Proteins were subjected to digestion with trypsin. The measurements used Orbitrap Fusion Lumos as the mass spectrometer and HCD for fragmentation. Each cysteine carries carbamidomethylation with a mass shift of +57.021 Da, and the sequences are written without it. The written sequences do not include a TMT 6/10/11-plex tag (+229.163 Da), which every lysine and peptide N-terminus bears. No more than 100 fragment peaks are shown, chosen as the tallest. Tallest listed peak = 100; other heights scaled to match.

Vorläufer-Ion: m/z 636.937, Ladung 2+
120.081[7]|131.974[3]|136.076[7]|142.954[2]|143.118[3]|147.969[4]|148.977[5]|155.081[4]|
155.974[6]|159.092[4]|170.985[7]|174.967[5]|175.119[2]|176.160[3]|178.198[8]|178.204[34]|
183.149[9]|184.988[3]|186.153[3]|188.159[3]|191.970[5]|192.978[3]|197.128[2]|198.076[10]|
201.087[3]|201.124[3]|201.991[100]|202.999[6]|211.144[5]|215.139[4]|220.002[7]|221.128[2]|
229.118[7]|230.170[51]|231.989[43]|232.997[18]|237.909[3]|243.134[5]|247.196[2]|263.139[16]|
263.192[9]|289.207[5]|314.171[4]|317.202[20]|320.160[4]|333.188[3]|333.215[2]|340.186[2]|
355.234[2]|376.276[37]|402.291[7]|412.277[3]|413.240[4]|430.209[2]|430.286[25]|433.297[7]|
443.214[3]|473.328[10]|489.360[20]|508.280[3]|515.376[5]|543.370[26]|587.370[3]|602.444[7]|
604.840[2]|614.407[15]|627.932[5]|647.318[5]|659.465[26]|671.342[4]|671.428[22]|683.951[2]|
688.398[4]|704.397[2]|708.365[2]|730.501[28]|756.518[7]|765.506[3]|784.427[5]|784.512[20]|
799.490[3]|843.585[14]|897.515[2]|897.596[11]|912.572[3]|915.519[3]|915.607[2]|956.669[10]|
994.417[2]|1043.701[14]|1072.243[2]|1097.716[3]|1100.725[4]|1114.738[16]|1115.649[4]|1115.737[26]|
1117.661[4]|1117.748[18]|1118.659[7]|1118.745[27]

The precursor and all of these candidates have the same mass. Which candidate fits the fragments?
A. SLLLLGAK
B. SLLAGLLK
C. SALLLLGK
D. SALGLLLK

B. For the b and y ions, the match counts are 8 for A, 14 for B, 7 for C and 8 for D.

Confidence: 99%
Assigned peaks: intact tag (230.170) | a1 (289.207) | b1 (317.202) | int(LLAG) (355.234) | y1 (376.276) | a2 (402.291) | b2-H2O (412.277) | b2 (430.286) | y2 (489.360) | a3 (515.376) | b3 (543.370) | y3 (602.444) | b4 (614.407) | precursor-H2O^2 (627.932) | y4 (659.465) | b5 (671.428) | y5 (730.501) | a6 (756.518) | b6 (784.512) | y6 (843.585) | b7 (897.596) | y7 (956.669)